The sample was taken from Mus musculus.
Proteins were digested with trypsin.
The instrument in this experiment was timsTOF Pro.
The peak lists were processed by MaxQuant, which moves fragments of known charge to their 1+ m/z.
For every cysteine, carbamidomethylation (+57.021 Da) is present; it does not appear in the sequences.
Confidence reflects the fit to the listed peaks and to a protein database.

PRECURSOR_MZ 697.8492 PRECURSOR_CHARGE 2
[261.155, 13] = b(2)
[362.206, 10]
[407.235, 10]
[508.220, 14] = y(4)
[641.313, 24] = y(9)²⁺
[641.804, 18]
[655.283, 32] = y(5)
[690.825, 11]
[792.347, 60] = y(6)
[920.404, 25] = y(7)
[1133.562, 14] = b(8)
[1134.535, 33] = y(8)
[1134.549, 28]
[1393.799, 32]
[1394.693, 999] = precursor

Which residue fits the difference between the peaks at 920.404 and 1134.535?
The separation is 214.131, consistent with lysine (K) with hydroxyisobutyrylation at residue mass 214.132.

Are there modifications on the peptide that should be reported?
Yes, as follows: hydroxyisobutyrylation on K3.

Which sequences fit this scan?
IFK(+86.04)QHFMDSR
Reliability: probable

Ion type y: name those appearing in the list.
y4, y5, y6, y7, y8 and y9.

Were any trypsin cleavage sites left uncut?
Count: 0.

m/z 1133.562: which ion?
The peak at m/z 1133.562 comes from b(8), that is, the first 8 residues (IFKQHFMD), charge 1+.

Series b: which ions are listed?
b2 and b8.